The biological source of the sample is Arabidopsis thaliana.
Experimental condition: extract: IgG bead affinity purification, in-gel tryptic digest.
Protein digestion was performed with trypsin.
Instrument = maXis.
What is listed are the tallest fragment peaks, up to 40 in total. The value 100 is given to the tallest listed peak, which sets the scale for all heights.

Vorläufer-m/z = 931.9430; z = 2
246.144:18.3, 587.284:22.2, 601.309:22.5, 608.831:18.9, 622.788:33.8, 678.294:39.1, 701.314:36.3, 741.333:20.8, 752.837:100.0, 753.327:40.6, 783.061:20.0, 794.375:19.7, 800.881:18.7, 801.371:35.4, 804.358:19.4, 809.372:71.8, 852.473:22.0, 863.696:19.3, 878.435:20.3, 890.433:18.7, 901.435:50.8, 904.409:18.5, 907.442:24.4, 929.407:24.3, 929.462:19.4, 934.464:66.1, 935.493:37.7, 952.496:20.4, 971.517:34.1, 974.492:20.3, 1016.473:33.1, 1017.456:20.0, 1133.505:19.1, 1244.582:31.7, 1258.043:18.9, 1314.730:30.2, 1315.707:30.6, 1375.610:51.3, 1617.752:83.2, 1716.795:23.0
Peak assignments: 246.144: y2, 601.309: y5-H2O, 622.788: b11^2, 701.314: b6, 752.837: b13^2, 809.372: b14^2, 901.435: b8, 1016.473: b9, 1244.582: b11, 1375.610: b12, 1617.752: b14, 1716.795: b15
First choice: RQSEEASIDDLMELVQ, near certain, 99%
Modified residues: none
Molecular formula: C76H127N21O31S
Taxon: Arabidopsis thaliana
Observed mass: 1861.871 Da
Specificity: one end was not made by the enzyme
Order not fixed by the main ion series: R1-A6, S7-I8, D10-L11